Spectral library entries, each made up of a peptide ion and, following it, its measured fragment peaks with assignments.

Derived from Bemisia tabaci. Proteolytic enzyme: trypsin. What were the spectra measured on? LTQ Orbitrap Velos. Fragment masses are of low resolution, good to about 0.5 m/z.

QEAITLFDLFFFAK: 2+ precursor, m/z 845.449
329.36	2	b3
365.50	2	?
397.45	2	?
424.47	2	?
425.44	2	?
442.34	2	b4
508.24	6	?
509.16	1	?
512.29	6	y4
513.27	1	y4 M+1
525.27	1	?
526.21	3	b5-17
543.34	1	?
621.28	7	?
622.43	1	?
638.34	2	b6-18
639.32	2	?
656.46	2	b6
659.36	5	y5
660.38	1	y5 M+1
772.47	4	y6
773.52	2	y6 M+1
786.44	2	b7-17
803.46	1	?
827.74	3	?
828.43	2	?
836.64	100	precursor-18^2+
837.39	10	precursor-17^2+
887.39	10	y7
888.39	4	y7 M+1
900.37	2	b8-18
901.47	1	?
1014.33	2	?
1034.41	22	y8
1035.41	12	y8 M+1
1036.47	2	?
1147.49	9	y9
1148.45	5	y9 M+1
1149.55	1	?
1160.46	2	?
1161.36	2	?
1178.47	1	?
1248.53	22	y10
1249.54	15	y10 M+1
1250.50	3	?
1308.56	2	b11-17
1325.57	1	?
1361.59	3	y11
1362.58	2	y11 M+1
1432.55	4	?
1433.67	3	?
How sure: very strong, 99%